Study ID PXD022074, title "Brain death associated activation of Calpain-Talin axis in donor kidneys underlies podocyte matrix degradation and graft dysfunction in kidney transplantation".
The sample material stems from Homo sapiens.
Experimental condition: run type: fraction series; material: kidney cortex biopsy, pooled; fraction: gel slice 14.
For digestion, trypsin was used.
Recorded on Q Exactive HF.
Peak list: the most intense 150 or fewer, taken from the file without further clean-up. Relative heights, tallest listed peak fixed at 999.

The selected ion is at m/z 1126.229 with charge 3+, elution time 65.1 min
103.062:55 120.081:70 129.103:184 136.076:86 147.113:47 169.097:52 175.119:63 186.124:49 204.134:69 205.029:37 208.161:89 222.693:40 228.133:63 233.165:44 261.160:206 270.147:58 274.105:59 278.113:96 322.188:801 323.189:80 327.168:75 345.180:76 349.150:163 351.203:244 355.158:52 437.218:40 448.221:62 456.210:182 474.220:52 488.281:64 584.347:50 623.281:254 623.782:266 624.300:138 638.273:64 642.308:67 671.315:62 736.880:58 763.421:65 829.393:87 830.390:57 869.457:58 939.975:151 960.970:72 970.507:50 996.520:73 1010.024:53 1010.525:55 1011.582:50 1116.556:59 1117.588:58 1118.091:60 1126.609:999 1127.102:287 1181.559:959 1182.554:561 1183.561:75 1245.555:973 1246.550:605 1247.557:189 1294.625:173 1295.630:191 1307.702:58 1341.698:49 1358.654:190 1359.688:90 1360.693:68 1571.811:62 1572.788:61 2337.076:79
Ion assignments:
175.12	y1
322.19	y2
437.22	y3
671.32	y5
829.39	y7
1245.56	y11
623.28	y11^2+
1358.65	y12
274.11	b3
474.22	b5
736.88	b15^2+
1571.81	b16
1010.02	b20^2+
1181.56	y11-CH4SO
355.16	b4-H2O
456.21	b5-H2O
642.31	b7-H2O
1341.70	b13-NH3
169.10	internal PA
228.13	internal NL
270.15	internal PAT
278.11	internal YN
349.15	internal AYN
448.22	internal VAYN
120.08	imm(F)
136.08	imm(Y)
323.19	y2 iso1
623.78	y11^2+ iso1
830.39	y7 iso1
1010.53	b20^2+ iso1
1182.55	y11-CH4SO iso1
1183.56	y11-CH4SO iso2
1246.55	y11 iso1
1247.56	y11 iso2
Possible sequences:
  EGSVTSVNLTKLEGGVAYNVIPATM(ox)SASFDFR [probable]
Mods: oxidation on M25
Chemical formula: C148H234N38O50S
Theoretical neutral mass: 3375.6657 Da
Intensity explained: 61%
Backbone bonds with an ion: 11 of 31
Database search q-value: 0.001
Protein: Aminoacylase-1 (ACY1, Q03154)
Taxon: Homo sapiens
Precursor neutral mass: 3375.665 Da